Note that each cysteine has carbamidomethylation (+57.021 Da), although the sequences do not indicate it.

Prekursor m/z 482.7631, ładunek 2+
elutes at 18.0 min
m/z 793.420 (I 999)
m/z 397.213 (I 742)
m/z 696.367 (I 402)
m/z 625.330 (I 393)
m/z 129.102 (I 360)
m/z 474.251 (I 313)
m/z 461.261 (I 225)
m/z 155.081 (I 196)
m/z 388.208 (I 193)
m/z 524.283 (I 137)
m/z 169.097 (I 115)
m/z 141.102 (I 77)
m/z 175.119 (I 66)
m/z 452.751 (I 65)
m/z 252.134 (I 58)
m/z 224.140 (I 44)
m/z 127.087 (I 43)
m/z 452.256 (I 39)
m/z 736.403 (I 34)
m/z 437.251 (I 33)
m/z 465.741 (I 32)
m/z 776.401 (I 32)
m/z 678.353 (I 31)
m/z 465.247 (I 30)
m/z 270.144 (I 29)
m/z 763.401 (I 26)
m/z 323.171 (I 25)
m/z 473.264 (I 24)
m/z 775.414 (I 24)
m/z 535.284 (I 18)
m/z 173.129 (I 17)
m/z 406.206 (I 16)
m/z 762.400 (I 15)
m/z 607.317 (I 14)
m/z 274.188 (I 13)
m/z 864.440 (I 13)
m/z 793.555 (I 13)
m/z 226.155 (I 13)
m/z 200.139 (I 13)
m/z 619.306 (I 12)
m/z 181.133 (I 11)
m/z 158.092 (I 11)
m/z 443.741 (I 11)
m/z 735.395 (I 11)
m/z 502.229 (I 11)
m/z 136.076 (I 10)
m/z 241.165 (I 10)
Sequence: (+43.01)-KPATSYVR
How sure: 0.75
Runners-up: K(+43.01)PATSYVR, 0.10
The site of the modification is ambiguous.
Taxon: Mus musculus
Precursor neutral mass: 963.512 Da
Peak assignments (top candidate): imm Y = 136.08; internal-PA-28 = 141.10; y1-17 = 158.09; internal-PA = 169.10; y1 = 175.12; a2 = 241.17; b2-17 = 252.13; internal-PAT = 270.14; y2 = 274.19; b3-17 = 323.17; y7-18^2 = 388.21; y7^2 = 397.21; y3 = 437.25; precursor-17^2 = 474.25; y4 = 524.28; y5-18 = 607.32; internal-PATSYV = 619.31; y5 = 625.33; y6-18 = 678.35; y6 = 696.37; y7-18 = 775.41; y7-17 = 776.40; y7 = 793.42

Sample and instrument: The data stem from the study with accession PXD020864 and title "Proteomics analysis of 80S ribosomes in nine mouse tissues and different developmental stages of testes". The specimen is from Mus musculus. Conditions of this sample: material: liver; time: adult; extract: 80S ribosome (monosome) proteins. The digesting enzyme was trypsin. Spectra from Orbitrap Fusion Lumos, fragmentation method HCD.